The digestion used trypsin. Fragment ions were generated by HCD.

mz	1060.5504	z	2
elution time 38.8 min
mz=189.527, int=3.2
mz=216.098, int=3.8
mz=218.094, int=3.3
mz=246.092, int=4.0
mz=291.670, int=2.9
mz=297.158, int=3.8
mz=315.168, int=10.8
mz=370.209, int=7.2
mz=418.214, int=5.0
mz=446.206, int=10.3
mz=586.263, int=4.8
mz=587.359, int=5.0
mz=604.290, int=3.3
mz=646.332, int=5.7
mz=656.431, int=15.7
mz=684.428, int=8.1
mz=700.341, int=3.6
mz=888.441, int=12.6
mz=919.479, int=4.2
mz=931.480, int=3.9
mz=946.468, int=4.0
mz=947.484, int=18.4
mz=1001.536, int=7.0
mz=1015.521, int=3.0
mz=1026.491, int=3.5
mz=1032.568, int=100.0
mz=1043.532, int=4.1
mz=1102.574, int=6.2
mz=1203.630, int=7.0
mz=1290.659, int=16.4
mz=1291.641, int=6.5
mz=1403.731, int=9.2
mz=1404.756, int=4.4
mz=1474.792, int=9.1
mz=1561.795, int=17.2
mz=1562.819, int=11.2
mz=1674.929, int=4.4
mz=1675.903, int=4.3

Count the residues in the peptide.
20 amino acid residues.

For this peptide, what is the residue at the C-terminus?
K, that is, lysine.

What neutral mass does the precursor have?
2119.086 Da, the result of (m/z minus 1.00728) times 2.

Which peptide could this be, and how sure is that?
LSNMISALSTTIGDENNIVK
Probability correct: 99%
Lower-ranked matches: nothing close

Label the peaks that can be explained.
297.16: b3-H2O, 315.17: b3, 418.21: a4, 446.21: b4, 587.36: y5, 646.33: b6, 700.34: b7-NH3, 888.44: y8, 1001.54: y9, 1102.57: y10, 1203.63: y11, 1290.66: y12, 1403.73: y13, 1474.79: y14, 1561.80: y15